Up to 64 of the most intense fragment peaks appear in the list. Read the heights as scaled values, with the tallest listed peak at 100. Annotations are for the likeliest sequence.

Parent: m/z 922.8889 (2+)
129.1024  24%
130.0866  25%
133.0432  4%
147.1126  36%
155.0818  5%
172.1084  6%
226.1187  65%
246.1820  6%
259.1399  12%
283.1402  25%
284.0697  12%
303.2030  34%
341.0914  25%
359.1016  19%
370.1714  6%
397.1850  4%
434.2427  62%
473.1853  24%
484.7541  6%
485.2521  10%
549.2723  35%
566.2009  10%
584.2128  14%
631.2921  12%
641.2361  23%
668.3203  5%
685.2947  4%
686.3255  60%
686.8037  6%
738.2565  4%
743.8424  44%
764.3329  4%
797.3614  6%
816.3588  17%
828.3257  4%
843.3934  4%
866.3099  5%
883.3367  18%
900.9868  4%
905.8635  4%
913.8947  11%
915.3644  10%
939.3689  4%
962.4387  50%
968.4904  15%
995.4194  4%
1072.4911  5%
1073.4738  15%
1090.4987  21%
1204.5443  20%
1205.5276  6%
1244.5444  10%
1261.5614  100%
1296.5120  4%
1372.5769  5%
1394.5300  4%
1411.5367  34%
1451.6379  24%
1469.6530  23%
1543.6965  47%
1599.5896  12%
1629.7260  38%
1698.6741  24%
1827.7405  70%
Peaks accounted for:
147.1126: y(1)
246.1820: y(2)
303.2030: y(3)
434.2427: y(4)
549.2723: y(5)
686.3255: y(6)
962.4387: y(8)
1090.4987: y(9)
1204.5443: y(10)
1261.5614: y(11)
631.2921: y(11)^2
743.8424: y(13)^2
1543.6965: y(14)
359.1016: b(4)
584.2128: b(6)
641.2361: b(7)
883.3367: b(9)
1296.5120: b(12)
1411.5367: b(13)
1599.5896: b(15)
1698.6741: b(16)
129.1024: y(1)-H2O
130.0866: y(1)-NH3
668.3203: y(6)-H2O
797.3614: y(7)-H2O
1072.4911: y(9)-H2O
1073.4738: y(9)-NH3
1244.5444: y(11)-NH3
686.8037: y(12)-NH3^2
1469.6530: y(13)-NH3
284.0697: b(3)-H2O
341.0914: b(4)-H2O
566.2009: b(6)-H2O
738.2565: b(8)-NH3
866.3099: b(9)-NH3
155.0818: GP internal
226.1187: PQ internal
283.1402: GPQ internal
370.1714: SGPQ internal
397.1850: PQGN internal
Possible sequences:
  C[+39.9949]ASGPQGNQFEHDMGVK: 0.70

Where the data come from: Origin (species): Nematostella vectensis. Peptides were produced with trypsin as the protease. Measurements were performed with Q Exactive as the instrument. Fragment m/z values are singly charged equivalents where a charge could be assigned, and as recorded otherwise.